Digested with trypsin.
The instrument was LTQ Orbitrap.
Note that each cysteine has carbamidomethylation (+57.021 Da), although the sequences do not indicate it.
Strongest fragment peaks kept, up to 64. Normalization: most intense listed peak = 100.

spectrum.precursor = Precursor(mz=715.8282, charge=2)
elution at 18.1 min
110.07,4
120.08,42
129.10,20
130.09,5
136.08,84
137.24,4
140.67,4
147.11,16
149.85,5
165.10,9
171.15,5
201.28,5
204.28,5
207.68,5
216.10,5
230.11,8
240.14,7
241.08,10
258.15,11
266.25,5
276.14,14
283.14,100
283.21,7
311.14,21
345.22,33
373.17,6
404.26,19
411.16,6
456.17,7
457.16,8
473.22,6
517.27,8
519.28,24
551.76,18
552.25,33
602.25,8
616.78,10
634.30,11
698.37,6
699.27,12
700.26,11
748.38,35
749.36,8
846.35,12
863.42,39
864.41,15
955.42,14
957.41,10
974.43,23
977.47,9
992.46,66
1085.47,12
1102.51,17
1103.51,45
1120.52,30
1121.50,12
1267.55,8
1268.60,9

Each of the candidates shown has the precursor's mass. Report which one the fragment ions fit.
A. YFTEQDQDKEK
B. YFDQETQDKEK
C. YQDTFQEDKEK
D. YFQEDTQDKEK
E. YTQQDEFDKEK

The answer is D.

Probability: 99%
Marked peaks: [(120.08, "Imm-F"), (129.10, "y1-H2O"), (130.09, "y1-NH3"), (136.08, "Imm-Y"), (147.11, "y1"), (258.15, "y2-H2O"), (283.14, "a2"), (311.14, "b2"), (404.26, "y3"), (519.28, "y4"), (551.76, "y9-H2O++"), (552.25, "y9-NH3++"), (634.30, "y10++"), (748.38, "y6"), (863.42, "y7"), (974.43, "y8-H2O"), (992.46, "y8"), (1102.51, "y9-H2O"), (1103.51, "y9-NH3"), (1120.52, "y9")]